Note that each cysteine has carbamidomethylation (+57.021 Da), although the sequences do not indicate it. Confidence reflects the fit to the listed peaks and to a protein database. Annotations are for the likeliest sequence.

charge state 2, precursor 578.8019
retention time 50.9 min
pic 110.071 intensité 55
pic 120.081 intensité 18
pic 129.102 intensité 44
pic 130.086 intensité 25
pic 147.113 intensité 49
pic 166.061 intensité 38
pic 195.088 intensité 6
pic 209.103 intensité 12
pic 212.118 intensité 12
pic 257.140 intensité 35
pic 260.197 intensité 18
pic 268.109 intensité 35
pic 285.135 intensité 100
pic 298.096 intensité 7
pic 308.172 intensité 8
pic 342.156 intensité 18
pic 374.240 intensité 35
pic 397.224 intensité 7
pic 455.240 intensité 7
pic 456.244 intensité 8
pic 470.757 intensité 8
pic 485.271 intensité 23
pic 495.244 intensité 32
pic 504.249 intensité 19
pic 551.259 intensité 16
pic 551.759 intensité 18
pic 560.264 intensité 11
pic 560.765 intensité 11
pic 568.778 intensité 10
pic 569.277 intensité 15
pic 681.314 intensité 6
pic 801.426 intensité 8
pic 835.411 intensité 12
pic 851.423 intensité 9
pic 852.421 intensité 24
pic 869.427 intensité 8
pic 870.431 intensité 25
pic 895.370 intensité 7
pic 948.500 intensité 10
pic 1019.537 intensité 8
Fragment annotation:
835.411  y7
948.500  y8 +I
1019.537  y9 +A
209.103  b2 +HA
110.071  immonium H
Top candidate: HAISTIMPMR
Estimated confidence: fairly confident, 90%
Calculated mass: 1155.5893 Da
Precursor mass error: -0.0 ppm
Matched intensity: 12%
Species: Dehalobacter restrictus
Measured neutral mass: 1155.589 Da

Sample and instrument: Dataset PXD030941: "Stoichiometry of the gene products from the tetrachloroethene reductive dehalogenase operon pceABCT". The origin of the sample is Dehalobacter restrictus. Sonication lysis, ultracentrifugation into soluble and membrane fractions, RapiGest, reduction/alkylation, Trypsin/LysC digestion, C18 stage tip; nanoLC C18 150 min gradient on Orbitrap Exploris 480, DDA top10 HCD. Cleaved with trypsin. Fragment spectra were generated by HCD and measured on Orbitrap Exploris 480.